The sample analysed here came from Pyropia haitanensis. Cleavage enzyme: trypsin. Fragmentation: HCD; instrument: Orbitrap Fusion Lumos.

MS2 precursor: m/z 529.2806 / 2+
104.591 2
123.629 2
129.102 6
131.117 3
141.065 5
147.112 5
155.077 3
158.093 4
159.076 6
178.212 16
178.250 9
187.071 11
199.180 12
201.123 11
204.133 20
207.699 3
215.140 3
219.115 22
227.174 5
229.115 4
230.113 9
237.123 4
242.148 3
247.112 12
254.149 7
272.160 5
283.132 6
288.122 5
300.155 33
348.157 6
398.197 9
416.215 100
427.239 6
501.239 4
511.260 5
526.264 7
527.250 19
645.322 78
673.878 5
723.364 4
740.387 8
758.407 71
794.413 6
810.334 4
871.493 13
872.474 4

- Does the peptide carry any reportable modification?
  No, none to report.

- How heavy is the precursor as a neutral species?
  The expression (m/z − 1.00728) × 2 evaluates to 1056.547 Da.

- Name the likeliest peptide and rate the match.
  #1 ADILTQPDGK | 0.99

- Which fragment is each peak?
    416.215 y4
  645.322 y6
  758.407 y7
  300.155 b3
  204.133 y2
  527.250 y5-NH3
  871.493 y8
  199.180 int. IL-CO
  187.071 b2
  398.197 y4-H2O
  230.113 int. TQ
  740.387 y7-H2O
  526.264 y5-H2O
  129.102 y1-H2O
  159.076 a2
  427.239 y8-H2O++
  272.160 a3
  147.112 y1
  227.174 int. IL
  215.140 int. LT

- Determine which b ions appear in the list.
  b2 and b3.